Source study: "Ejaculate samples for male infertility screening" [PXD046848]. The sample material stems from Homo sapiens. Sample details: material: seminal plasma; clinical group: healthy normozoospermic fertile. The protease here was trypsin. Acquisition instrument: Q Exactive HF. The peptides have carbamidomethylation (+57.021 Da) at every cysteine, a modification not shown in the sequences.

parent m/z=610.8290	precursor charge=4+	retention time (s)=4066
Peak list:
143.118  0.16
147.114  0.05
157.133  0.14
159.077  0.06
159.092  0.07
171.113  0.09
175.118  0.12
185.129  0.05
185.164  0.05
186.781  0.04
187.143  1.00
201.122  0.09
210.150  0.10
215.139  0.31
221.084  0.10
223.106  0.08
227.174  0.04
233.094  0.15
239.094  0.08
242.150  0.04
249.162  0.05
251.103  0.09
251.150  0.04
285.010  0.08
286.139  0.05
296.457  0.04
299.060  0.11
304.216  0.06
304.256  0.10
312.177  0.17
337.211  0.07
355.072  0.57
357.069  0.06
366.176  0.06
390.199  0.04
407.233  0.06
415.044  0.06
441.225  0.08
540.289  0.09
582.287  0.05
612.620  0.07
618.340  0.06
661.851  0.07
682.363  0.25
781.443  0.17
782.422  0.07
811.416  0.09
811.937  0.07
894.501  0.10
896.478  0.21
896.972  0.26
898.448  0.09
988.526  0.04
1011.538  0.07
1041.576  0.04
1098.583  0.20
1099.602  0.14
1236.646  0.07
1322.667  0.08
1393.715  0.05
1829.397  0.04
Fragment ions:
175.12: y1
312.18: y2
441.23: y3
540.29: y4
682.36: y6
781.44: y7
894.50: y8
1041.58: y9
1098.58: y10
618.34: y11++
661.85: y12++
1393.72: y13
811.42: y15++
896.48: y17++
988.53: y19++
215.14: b2
187.14: a2
143.12: internal IG-CO
157.13: internal AI-CO
159.08: internal SA
171.11: internal IG
185.13: internal AI
223.11: internal YS-CO
233.09: internal YS-H2O
242.15: internal AIG
251.10: internal YS
286.14: internal GID
366.18: internal VEH
896.97: y17++ M+1
Proposed peptide: TLYSAIGIDLASHGFIVAAVEHR
Estimated probability: 99%
Modified residues: none | Molecular formula: C111H174N30O32 | Monoisotopic mass: 2439.2910 Da | Intensity explained: 61% | Bonds covered: 16 of 22 | Source protein: Platelet-activating factor acetylhydrolase (PLA2G7, Q13093) | Organism: Homo sapiens | Order taken from the database: T1-L2, Y3-S4, A5-I6, G7-I8, D9-L10